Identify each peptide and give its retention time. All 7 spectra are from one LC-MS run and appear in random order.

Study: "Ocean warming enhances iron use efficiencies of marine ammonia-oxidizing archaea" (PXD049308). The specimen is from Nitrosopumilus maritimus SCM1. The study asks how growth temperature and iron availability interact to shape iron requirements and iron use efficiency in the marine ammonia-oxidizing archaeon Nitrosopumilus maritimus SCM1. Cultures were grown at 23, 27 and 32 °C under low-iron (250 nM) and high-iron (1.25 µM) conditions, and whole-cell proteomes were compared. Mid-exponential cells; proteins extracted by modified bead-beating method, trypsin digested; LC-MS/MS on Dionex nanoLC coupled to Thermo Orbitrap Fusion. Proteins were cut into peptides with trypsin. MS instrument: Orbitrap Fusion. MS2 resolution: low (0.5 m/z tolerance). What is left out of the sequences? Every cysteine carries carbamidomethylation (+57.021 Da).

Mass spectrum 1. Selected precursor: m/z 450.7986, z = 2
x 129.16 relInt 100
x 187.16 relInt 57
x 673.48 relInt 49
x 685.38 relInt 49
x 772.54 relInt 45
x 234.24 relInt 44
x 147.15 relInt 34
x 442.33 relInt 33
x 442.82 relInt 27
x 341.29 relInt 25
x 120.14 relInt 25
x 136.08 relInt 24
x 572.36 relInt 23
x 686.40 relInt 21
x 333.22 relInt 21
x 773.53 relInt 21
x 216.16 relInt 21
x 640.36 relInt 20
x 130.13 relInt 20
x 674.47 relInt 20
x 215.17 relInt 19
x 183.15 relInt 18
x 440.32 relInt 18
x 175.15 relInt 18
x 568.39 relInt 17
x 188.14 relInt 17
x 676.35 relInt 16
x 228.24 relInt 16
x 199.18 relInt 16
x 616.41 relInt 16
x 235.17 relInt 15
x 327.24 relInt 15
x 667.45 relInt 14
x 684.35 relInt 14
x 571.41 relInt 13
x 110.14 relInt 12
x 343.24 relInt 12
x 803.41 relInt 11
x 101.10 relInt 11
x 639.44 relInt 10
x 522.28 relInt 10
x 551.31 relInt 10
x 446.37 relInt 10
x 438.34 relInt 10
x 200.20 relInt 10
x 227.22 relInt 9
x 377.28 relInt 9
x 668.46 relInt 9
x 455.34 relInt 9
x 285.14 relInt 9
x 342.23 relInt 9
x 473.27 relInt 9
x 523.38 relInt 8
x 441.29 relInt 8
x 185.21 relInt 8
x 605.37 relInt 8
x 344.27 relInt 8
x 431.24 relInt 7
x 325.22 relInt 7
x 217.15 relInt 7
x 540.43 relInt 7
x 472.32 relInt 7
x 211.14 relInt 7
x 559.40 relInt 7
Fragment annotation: y1-H2O (129.16), y6 (673.48), y7 (772.54), y2 (234.24), y1 (147.15), y3 (333.22), y7+i (773.53), y2-H2O (216.16), y6+i (674.47), b5 (568.39), b2 (228.24), b6 (667.45), a1 (101.10), y4 (446.37), b4-NH3 (438.34), b4 (455.34), b3 (342.23), b3-NH3 (325.22), a5 (540.43), b2-NH3 (211.14), y5 (559.40)
Sequence: KVNLLVSK
Probability correct: 0.99
Elution time: 10.1 minutes

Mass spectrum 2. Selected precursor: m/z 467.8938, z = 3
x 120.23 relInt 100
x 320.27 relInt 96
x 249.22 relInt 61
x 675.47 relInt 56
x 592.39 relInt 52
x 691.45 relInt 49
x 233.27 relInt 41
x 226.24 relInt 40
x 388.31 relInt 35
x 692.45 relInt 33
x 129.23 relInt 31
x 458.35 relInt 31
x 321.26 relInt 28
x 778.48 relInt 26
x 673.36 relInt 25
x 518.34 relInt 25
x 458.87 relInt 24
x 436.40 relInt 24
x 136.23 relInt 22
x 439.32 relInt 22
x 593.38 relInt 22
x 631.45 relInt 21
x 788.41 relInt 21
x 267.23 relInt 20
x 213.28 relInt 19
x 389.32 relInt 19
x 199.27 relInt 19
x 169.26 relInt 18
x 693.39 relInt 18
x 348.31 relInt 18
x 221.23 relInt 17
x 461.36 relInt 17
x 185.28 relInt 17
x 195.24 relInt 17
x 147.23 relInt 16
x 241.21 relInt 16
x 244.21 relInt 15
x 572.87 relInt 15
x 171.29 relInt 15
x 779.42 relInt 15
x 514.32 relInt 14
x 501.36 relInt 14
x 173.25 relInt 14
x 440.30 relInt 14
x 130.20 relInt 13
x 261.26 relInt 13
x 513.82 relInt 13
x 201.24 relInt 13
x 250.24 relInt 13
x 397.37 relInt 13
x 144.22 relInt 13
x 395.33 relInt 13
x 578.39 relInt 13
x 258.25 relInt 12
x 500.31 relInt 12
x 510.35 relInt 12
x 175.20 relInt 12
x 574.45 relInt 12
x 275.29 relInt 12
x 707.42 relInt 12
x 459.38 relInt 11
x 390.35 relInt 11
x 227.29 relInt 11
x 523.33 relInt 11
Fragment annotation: immonium F (120.23), y1-H2O (129.23), y7(2+) (458.35), y6 (778.48), y4 (518.34), y5 (631.45), y1 (147.23), y6+i (779.42), y4-H2O (500.31), y2 (275.29)
Sequence: EEVEHFIENQK
Probability correct: 0.99
Elution time: 14.5 minutes

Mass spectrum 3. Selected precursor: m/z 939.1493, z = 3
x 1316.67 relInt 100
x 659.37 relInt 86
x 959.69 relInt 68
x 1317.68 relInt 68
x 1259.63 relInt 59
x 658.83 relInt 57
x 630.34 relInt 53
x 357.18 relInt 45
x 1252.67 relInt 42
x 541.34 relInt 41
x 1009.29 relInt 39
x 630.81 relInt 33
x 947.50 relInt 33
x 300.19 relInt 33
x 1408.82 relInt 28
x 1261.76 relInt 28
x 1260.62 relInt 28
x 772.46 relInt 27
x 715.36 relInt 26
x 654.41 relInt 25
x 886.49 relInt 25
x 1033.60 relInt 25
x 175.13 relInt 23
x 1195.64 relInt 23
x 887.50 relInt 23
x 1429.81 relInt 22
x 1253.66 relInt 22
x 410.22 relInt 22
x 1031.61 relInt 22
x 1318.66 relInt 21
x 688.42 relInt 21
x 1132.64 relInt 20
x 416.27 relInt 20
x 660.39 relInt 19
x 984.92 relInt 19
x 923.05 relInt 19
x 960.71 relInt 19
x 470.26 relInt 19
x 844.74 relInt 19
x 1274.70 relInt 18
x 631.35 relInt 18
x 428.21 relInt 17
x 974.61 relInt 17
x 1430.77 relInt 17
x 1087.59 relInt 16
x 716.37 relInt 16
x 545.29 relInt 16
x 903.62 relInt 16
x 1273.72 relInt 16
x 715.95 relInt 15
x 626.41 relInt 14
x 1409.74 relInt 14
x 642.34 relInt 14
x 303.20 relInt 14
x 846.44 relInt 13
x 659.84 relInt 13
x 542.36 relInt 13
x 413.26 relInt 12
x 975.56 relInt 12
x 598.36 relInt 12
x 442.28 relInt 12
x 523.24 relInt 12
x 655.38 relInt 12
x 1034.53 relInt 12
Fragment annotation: y11 (1316.67), y5 (659.37), y11+i (1317.68), y10 (1259.63), y11(2+) (658.83), y10(2+) (630.34), b6 (541.34), b3 (300.19), y10+i (1260.62), y6 (772.46), y12(2+) (715.36), b7 (654.41), y7 (886.49), y8 (1033.60), y1 (175.13), y12 (1429.81), y3 (416.27), b5 (470.26), y12+i (1430.77), b11 (1087.59), y4 (545.29), b13 (1273.72), a7 (626.41), y5-NH3 (642.34), y2 (303.20), b6+i (542.36), b4 (413.26), a5 (442.28), b6-H2O (523.24), b7+i (655.38), y8+i (1034.53)
Sequence: ADIIGAIFGQTEGLLGPEM[Oxidation]NLNELQR
Probability correct: 0.99
Elution time: 58.9 minutes

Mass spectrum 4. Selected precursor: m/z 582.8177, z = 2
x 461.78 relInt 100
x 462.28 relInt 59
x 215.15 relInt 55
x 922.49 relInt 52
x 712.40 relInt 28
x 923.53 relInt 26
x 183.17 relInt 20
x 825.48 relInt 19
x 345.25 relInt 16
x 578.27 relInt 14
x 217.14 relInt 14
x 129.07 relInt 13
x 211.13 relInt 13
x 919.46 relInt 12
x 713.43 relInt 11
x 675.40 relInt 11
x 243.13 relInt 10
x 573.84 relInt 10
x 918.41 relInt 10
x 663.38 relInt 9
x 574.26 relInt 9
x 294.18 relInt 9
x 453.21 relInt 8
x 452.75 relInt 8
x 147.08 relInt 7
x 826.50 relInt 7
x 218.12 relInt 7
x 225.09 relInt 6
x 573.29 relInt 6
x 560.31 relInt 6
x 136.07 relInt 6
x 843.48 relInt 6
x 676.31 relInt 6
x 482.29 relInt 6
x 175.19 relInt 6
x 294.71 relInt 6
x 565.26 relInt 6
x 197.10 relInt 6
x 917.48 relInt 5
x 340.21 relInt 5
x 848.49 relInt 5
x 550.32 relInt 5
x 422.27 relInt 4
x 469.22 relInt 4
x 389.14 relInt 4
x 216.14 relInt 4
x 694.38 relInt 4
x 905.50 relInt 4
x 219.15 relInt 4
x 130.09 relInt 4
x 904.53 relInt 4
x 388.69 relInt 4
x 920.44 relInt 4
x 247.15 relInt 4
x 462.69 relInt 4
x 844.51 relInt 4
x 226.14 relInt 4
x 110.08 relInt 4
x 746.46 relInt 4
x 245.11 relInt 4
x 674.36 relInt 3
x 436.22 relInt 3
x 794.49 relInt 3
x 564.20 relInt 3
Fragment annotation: y8(2+) (461.78), a2 (215.15), y8 (922.49), y6 (712.40), y8+i (923.53), y7 (825.48), y3 (345.25), y1-H2O (129.07), y6+i (713.43), b2 (243.13), precursor-H2O(2+) (573.84), b4 (453.21), y8-H2O(2+) (452.75), y1 (147.08), y7+i (826.50), b2-H2O (225.09), y4 (482.29), b8 (917.48), b3 (340.21), y6-H2O (694.38), y8-NH3 (905.50), y8-H2O (904.53), immonium H (110.08), b5-H2O (564.20)
Sequence: EIPLETHPTK
Probability correct: 0.99
Elution time: 9.0 minutes

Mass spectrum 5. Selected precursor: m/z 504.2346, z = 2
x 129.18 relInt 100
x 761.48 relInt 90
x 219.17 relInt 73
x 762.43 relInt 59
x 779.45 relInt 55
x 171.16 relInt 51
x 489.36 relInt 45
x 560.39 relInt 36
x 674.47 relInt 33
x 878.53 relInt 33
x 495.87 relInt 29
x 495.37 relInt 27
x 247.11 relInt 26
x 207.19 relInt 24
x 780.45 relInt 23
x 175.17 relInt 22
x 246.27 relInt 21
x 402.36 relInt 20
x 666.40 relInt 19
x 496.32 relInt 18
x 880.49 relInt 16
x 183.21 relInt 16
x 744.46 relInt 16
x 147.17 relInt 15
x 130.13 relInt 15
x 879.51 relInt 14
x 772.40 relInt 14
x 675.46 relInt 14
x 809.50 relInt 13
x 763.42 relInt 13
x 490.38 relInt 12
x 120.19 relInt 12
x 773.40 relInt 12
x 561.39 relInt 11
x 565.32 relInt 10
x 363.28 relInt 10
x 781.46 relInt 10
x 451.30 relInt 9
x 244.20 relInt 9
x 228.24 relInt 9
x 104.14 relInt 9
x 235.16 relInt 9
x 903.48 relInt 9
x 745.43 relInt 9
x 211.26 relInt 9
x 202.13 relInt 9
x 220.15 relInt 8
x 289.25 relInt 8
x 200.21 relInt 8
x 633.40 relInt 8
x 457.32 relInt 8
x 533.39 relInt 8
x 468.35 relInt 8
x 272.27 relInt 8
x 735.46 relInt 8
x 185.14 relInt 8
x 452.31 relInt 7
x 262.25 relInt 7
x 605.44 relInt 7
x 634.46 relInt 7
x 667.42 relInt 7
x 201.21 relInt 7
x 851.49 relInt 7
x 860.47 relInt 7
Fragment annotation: y7 (761.48), a2 (219.17), y4 (489.36), y5 (560.39), y6 (674.47), precursor-H2O(2+) (495.37), b2 (247.11), y1 (175.17), y3 (402.36), y7-NH3 (744.46), y6+i (675.46), y4+i (490.38), y5+i (561.39), immonium M (104.14), y7-NH3+i (745.43), y2 (289.25)
Sequence: DMSNASLNR
Probability correct: 0.99
Elution time: 6.7 minutes

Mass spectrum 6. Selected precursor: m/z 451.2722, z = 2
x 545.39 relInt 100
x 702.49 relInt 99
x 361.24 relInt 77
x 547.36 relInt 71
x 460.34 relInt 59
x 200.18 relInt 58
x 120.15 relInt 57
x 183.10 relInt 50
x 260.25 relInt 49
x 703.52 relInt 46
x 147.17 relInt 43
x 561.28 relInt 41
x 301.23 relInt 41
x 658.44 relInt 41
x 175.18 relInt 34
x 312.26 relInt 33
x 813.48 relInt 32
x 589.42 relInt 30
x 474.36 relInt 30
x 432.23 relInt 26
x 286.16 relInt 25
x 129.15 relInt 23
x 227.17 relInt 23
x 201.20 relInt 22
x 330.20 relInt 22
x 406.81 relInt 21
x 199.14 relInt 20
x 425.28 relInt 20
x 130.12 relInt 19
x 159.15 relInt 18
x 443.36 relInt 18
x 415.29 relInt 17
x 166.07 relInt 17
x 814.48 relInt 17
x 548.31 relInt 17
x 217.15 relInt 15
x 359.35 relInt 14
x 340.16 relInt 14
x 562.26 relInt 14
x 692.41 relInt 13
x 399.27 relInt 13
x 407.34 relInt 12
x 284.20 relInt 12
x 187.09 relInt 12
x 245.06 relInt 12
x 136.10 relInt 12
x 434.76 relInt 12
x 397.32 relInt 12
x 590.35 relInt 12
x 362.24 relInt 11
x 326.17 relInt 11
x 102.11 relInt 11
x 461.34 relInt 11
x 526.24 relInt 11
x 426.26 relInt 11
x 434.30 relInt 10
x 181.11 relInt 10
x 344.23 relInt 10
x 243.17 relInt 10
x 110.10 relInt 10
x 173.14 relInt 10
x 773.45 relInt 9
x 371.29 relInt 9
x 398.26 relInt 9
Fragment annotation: y6 (702.49), y4 (460.34), b2 (200.18), b2-NH3 (183.10), y2 (260.25), y6+i (703.52), y1 (147.17), y5 (589.42), y1-H2O (129.15), b4-NH3 (425.28), y5+i (590.35), y4+i (461.34), y2-NH3 (243.17)
Sequence: AQLESLIK
Probability correct: 0.99
Elution time: 21.7 minutes

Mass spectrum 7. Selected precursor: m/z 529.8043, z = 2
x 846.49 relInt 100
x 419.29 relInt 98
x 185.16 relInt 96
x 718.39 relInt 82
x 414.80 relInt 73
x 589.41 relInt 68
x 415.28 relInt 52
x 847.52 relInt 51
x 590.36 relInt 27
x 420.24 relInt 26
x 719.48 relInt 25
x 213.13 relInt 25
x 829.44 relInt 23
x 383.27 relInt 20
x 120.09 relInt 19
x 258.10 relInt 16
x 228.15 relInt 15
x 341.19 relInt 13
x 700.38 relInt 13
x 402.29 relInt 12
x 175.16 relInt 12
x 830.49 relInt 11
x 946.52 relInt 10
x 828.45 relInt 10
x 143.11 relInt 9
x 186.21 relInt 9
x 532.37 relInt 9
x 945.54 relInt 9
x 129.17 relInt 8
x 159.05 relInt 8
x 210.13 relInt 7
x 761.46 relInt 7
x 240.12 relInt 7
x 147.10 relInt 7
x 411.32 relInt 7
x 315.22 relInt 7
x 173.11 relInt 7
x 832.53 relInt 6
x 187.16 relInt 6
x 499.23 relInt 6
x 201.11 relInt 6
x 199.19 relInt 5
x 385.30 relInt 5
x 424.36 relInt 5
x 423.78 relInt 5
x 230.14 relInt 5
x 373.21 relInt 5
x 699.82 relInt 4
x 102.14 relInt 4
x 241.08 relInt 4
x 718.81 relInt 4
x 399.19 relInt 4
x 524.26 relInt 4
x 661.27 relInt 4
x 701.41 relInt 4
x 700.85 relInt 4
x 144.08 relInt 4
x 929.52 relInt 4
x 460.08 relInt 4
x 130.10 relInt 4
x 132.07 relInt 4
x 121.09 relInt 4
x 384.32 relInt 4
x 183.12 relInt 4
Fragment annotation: y7 (846.49), y3 (419.29), a2 (185.16), y6 (718.39), y7-H2O(2+) (414.80), y5 (589.41), y7+i (847.52), y5+i (590.36), y3+i (420.24), b2 (213.13), y7-NH3 (829.44), immonium F (120.09), b3 (341.19), y6-H2O (700.38), y3-NH3 (402.29), y1 (175.16), y7-NH3+i (830.49), y7-H2O (828.45), y4 (532.37), y8 (945.54), y7(2+) (423.78)
Sequence: LVQEGIPFR
Probability correct: 0.99
Elution time: 22.9 minutes